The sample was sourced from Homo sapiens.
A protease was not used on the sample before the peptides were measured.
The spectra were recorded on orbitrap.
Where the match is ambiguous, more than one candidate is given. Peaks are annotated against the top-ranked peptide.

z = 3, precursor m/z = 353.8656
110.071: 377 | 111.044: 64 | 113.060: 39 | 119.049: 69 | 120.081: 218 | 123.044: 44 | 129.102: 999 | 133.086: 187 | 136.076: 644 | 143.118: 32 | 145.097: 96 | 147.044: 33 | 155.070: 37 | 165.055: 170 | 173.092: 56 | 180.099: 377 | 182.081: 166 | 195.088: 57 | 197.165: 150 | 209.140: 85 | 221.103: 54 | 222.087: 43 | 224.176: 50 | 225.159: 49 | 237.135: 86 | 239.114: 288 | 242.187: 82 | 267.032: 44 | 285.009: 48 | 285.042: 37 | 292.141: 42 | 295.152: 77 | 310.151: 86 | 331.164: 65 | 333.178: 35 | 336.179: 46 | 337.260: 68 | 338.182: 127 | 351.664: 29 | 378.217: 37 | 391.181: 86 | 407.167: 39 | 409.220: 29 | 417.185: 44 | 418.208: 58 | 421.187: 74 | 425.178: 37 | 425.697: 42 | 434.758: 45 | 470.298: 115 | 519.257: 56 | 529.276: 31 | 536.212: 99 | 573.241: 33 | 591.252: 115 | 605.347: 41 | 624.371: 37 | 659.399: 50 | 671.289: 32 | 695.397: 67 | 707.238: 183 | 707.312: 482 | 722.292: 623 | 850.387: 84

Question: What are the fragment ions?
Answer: 182.081 y1 | 418.208 y3 | 519.257 y4 | 242.187 b2 | 470.298 b4 | 224.176 b2-H2O | 225.159 b2-NH3 | 337.260 b3-H2O | 624.371 b6-H2O | 292.141 int. ATH-H2O | 310.151 int. ATH | 338.182 int. THV | 409.220 int. ATHV | 425.178 int. DATH | 110.071 imm(H) | 136.076 imm(Y)

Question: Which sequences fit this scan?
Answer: KLLDATHVY
Confidence: secure, 99%

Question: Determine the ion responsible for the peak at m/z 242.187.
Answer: You are looking at b2 at m/z 242.187, which corresponds to the first 2 residues (KL), charge 1+.